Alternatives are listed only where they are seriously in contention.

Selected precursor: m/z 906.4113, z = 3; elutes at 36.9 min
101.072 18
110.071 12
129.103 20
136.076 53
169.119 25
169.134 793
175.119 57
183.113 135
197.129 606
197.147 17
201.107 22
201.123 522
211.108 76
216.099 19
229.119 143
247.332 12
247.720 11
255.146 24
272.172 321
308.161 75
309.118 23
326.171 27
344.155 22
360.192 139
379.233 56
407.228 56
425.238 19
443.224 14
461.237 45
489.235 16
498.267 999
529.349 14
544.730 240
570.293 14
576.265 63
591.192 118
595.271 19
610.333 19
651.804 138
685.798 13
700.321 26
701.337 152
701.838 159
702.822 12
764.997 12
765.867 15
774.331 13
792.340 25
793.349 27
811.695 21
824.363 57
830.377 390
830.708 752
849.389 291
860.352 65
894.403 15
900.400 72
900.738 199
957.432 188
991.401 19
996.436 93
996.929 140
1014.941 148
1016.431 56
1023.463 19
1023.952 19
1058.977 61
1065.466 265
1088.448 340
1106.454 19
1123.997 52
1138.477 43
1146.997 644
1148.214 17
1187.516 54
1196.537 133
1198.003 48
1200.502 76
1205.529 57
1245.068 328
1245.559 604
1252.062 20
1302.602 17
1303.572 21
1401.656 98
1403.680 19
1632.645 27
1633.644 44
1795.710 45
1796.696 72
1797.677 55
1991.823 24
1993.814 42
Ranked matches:
* EVPVYTDSEPRQEVPMC(+57.02)SDPEPR | 0.99
Molecular formula: C114H177N31O42S2
Backbone bonds with an ion: 16 of 22
Organism: Homo sapiens
Neutral mass: 2716.212 Da
Residues whose order the peaks leave open: E1-V2, S8-E9, P10-Q12, S18-D19, P20-E21
Annotation: 175.12 = y1, 272.17 = y2, 498.27 = y4, 700.32 = y6, 860.35 = y7, 991.40 = y8, 1088.45 = y9, 544.73 = y9 2+, 1187.52 = y10, 849.39 = y14 2+, 957.43 = y16 2+, 1014.94 = y17 2+, 1065.47 = y18 2+, 1147.00 = y19 2+, 1196.54 = y20 2+, 1245.07 = y21 2+, 830.38 = y21 3+, 229.12 = b2, 326.17 = b3, 425.24 = b4, 1401.66 = b12, 701.34 = b12 2+, 765.87 = b13 2+, 255.15 = y2-NH3, 792.34 = y13-NH3 2+, 1138.48 = y19-NH3 2+, 211.11 = b2-H2O, 308.16 = b3-H2O, 407.23 = b4-H2O, 570.29 = b5-H2O, 201.12 = a2, 900.40 = p-H2O 3+, 900.74 = p-NH3 3+, 169.13 = int. VP-CO, 197.13 = int. VP, 360.19 = int. PVY, 461.24 = int. PVYT, 576.27 = int. PVYTD, 591.19 = int. PMC(+57.02)SD, 610.33 = int. PRQEV, 101.07 = imm(Q), 136.08 = imm(Y), 701.84 = b12 2+ isotope, 830.71 = y21 3+ isotope, 1245.56 = y21 2+ isotope

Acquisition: Sampled organism(s): Homo sapiens. Sample details: strain: HEK293T; medium: DMEM with 10% fetal calf serum and 2 mM glutamine; method: Q Exactive, HCD, label-free. Proteins were digested with trypsin. How were the ions fragmented? By HCD.